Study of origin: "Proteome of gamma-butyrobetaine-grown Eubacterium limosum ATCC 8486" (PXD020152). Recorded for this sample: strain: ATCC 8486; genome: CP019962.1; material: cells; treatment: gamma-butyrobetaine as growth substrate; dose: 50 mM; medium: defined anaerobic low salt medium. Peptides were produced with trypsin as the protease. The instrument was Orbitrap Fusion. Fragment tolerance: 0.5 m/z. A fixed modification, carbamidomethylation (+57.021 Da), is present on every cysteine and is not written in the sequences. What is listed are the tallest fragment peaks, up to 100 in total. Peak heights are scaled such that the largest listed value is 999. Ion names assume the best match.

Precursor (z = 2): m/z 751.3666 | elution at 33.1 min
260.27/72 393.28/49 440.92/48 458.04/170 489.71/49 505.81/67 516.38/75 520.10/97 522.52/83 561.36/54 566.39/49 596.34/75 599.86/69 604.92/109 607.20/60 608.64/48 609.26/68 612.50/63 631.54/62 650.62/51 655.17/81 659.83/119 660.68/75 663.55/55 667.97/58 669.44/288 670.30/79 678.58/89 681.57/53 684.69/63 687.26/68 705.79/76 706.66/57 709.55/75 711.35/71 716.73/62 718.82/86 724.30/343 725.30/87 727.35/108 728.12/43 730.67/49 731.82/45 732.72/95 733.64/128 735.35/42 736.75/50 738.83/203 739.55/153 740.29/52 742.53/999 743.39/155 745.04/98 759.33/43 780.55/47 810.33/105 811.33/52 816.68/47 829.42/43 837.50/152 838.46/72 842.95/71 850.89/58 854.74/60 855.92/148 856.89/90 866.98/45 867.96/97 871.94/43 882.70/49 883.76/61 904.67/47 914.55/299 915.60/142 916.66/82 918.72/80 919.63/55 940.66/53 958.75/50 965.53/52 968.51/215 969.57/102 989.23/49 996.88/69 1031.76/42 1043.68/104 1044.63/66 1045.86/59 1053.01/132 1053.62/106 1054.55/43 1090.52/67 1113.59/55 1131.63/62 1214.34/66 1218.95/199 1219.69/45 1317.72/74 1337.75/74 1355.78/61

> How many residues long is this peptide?
Length: 13 residues.

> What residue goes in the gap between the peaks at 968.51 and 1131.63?
Between the peaks lies a gap of 163.12, matching tyrosine (Y), for which the residue mass is 163.06.

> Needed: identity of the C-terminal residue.
Lysine (K).

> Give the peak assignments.
260.27: y2, 561.36: y5, 837.50: y7, 968.51: y8, 1131.63: y9, 1317.72: y11, 1355.78: b12, 516.38: b5-H2O, 1337.75: b12-H2O, 742.53: prec-H2O++, 838.46: y7 isotope, 969.57: y8 isotope

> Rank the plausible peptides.
  ALVSYMFEDGELK (very strong)

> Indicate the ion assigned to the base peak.
Ion: prec-H2O++. m/z: 742.53. Corresponds to the whole peptide after loss of water.

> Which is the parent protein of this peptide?
lipoate--protein ligase (B2M23_15620, A0AAC9W3P5), residues 201 to 213; it is shared, with other genes numbering 1.

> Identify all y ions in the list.
y2, y5, y7, y8, y9 and y11.

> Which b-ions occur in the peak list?
b12.